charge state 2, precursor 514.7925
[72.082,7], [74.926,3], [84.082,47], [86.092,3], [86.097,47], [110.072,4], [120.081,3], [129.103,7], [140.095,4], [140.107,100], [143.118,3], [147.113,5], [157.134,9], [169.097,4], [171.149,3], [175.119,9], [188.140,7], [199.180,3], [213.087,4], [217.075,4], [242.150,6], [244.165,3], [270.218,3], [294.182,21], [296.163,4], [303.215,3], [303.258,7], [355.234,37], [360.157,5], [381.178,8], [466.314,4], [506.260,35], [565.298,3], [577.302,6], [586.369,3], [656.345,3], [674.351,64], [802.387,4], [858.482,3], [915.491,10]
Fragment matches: 147.113 -> y1 +K; 294.182 -> y2 +F; 506.260 -> y4 +PD; 577.302 -> y5 +A; 674.351 -> y6 +P; 915.491 -> y8 +GK(+56.03); 355.234 -> b3 +IGK(+56.03); 129.103 -> y1-H2O; 656.345 -> y6-H2O; 143.118 -> a2; 169.097 -> internal PA; 213.087 -> internal PD; 242.150 -> internal GK(+56.03); 360.157 -> internal PDF; 381.178 -> internal PAPD; 84.082 -> imm K-NH3; 86.097 -> imm L/I; 120.081 -> imm F
Possible peptides:
1. IGK(+56.03)PAPDFK | fairly confident
Formula: C49H77N11O13
Calculated mass: 1027.5702 Da
Explained intensity: 62%
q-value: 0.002
Protein: Peroxiredoxin-2 (PRDX2, P32119)
Position in protein: 8-16
Protein's organism: Homo sapiens

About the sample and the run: The analysed material came from Homo sapiens. The sample: strain: U2OS; material: cells (histone gel bands from total extract). Digestion was done with trypsin. Peptides were fragmented with HCD and the spectra were recorded on Q Exactive HF.